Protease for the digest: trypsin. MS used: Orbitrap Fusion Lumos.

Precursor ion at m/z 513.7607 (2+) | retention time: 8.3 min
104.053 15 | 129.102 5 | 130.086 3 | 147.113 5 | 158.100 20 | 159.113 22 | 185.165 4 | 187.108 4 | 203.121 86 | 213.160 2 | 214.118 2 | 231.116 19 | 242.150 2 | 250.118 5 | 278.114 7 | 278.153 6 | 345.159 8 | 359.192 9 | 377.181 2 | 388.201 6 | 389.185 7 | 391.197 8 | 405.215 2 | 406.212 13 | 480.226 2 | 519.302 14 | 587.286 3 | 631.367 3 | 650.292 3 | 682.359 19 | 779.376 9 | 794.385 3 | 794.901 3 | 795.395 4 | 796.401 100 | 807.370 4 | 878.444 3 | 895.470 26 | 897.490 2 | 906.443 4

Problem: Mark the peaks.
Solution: 147.113: y1, 278.153: y2, 406.212: y3, 682.359: y5, 796.401: y6, 895.470: y7, 231.116: b2, 345.159: b3, 129.102: y1-H2O, 130.086: y1-NH3, 388.201: y3-H2O, 389.185: y3-NH3, 779.376: y6-NH3, 878.444: y7-NH3, 203.121: a2, 214.118: int(VN), 242.150: int(IQ), 250.118: int(NY-CO), 278.114: int(NY), 377.181: int(VNY), 391.197: int(NYI), 405.215: int(YIQ), 104.053: immonium M

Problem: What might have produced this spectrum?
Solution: MVNYIQMK (secure, 99%)

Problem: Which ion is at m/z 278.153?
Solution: At m/z 278.153 the ion is y2, which denotes the last 2 residues (MK), charge 1+.

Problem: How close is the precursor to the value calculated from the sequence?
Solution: The deviation from the calculated m/z of 513.7592 is +3.0 ppm.

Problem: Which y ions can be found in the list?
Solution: y1, y2, y3, y5, y6 and y7.